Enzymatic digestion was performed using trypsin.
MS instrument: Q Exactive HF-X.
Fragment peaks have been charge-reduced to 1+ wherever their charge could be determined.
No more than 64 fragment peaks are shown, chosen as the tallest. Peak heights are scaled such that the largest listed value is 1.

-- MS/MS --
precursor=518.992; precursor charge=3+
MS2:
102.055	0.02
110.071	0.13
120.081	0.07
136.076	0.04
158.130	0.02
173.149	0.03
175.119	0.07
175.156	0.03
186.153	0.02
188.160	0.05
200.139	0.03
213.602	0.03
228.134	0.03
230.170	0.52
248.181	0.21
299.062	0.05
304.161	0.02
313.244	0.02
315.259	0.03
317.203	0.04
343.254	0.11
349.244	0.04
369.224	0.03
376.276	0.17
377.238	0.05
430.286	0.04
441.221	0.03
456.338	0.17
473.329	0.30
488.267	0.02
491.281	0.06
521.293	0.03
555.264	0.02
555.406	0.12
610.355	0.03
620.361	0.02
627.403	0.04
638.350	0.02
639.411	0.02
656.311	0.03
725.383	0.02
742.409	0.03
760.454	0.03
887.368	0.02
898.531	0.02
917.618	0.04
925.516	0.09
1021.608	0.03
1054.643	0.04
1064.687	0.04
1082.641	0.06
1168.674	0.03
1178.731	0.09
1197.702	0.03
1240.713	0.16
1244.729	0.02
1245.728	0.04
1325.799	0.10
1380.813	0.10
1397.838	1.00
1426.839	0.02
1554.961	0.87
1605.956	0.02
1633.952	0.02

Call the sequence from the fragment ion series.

A precursor at m/z 518.992 with charge 3+ means a neutral mass of 1553.954 Da.

In the y series, reading runs from the C-terminus and begins at water plus a proton (19.018):
y1 376.276: +357.258 = K(+229.16)
y2 473.329: +97.053 = P
y4 917.618: +444.289 = tentatively K(+229.16) + S, order unknown
y5 1064.687: +147.069 = F
y6 1178.731: +114.044 = N
The whole peptide (MH+) lies 376.23 above the last y ion, matching F with the terminal +229.16

b series from the N-terminal end, starting value H+ (1.007):
b1 377.238: +376.231 = F with the terminal +229.16
b2 491.281: +114.043 = N
b3 638.350: +147.069 = F
b4 725.383: +87.033 = S
b5 1082.641: +357.258 = K(+229.16)
Spacing between the final b ion and MH+ minus water: 454.31 = tentatively K(+229.16) + P, order unknown

The matched peptide reads [TMT6plex]-FNFSK[TMT6plex]PK[TMT6plex] and has a calculated mass of 1553.954 Da.

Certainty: very strong, 99%
Ions assigned:
mz,ion
376.276,y1+
473.329,y2+
917.618,y4+
1064.687,y5+
1178.731,y6+
377.238,b1+
491.281,b2+
638.350,b3+
725.383,b4+
1082.641,b5+
349.244,a1+
610.355,a3+
1054.643,a5+
1554.961,p+
120.081,imm F
230.170,whole tag